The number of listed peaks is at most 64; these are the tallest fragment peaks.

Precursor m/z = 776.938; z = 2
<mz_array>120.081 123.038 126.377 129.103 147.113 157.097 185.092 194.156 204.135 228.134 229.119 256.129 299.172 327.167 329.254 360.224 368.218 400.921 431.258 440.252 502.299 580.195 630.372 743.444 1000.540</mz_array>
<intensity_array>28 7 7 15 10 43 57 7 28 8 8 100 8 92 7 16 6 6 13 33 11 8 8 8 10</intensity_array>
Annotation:
mz,ion
147.113,y1+
204.135,y2+
360.224,y4+
431.258,y5+
502.299,y6+
743.444,y8+
1000.540,y10+
185.092,b2+
256.129,b3+
327.167,b4+
440.252,b5+
129.103,y1-H2O+
157.097,a2+
228.134,a3+
299.172,a4+
Candidates:
* [Delta:H(2)C(2)]-SAAALLEQLQAAGVGK	90%
Share of listed intensity explained: 83%
Cleavages seen: 11 of 15
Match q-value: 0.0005

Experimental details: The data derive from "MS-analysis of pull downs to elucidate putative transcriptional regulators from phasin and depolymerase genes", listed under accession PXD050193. Organism: Cupriavidus necator H16. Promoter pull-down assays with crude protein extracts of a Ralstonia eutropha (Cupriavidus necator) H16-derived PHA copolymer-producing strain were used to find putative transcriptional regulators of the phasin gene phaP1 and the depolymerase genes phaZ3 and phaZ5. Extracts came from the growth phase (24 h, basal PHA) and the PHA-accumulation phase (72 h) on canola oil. Enzyme: trypsin. Tandem mass spectra were obtained on Q Exactive HF. The peak lists were processed by MaxQuant, which moves fragments of known charge to their 1+ m/z.